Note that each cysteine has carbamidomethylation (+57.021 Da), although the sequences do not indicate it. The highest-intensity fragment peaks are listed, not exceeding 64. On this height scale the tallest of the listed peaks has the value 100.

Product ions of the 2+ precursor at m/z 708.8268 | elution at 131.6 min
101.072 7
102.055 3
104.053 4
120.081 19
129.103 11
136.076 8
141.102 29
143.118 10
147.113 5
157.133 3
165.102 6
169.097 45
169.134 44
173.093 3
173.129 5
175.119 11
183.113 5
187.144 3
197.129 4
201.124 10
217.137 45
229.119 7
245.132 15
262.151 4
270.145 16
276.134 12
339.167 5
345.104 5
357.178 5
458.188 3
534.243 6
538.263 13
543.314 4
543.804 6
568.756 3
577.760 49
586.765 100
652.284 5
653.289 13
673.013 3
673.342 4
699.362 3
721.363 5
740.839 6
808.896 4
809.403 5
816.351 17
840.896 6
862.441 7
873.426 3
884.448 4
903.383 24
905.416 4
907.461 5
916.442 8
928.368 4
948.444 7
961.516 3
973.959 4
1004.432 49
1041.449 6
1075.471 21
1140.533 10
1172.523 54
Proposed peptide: LMPATSYDFERS (prob. 99%)
PTMs: none | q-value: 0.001
Ion assignments: 102.055 Imm-E | 104.053 Imm-M | 120.081 Imm-F | 136.076 Imm-Y | 141.102 int(PA-CO) | 169.097 int(PA) | 173.093 int(AT) | 217.137 a2 | 245.132 b2 | 262.151 y2 | 270.145 int(PAT) | 357.178 int(PATS) | 538.263 y4 | 577.760 y10-H2O^2 | 586.765 y10^2 | 652.284 y11^2 | 653.289 y5 | 816.351 y6 | 903.383 y7 | 1004.432 y8 | 1075.471 y9 | 1172.523 y10

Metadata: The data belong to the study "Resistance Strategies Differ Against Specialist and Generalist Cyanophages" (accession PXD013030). Digestion protease: trypsin. Peptides were fragmented with HCD and the spectra were recorded on Q Exactive.